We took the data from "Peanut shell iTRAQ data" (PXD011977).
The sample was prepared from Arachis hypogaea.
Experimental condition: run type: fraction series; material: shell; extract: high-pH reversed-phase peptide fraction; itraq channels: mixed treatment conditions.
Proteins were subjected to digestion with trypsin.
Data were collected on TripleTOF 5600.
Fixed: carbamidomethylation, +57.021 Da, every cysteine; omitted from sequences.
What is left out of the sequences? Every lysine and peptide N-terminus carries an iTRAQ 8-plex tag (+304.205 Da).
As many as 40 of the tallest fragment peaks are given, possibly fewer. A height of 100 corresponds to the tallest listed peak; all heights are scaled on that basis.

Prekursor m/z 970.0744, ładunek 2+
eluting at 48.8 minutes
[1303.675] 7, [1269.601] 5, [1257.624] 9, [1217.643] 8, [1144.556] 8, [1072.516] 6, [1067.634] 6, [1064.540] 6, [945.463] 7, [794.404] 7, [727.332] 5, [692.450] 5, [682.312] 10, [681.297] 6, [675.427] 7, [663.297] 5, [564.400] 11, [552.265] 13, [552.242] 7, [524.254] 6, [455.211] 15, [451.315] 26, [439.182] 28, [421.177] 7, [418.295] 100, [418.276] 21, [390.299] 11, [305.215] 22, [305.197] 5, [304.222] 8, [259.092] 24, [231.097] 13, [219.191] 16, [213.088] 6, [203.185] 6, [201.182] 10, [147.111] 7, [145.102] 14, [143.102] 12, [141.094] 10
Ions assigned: 418.295 (b(1)); 451.315 (y(1)); 455.211 (internal PVEE); 564.400 (y(2)); 390.299 (a(1)); 675.427 (y(3)-NH3); 1067.634 (y(6)); 692.450 (y(3))
Peptide: IPVEEVFEQLK
Estimated probability: 99%
Runners-up: none
Calculated monoisotopic mass: 1938.1287 Da
Precursor error: +2.8 ppm
Taxon: Arachis hypogaea
Order taken from the database: P2-E5, V6-E8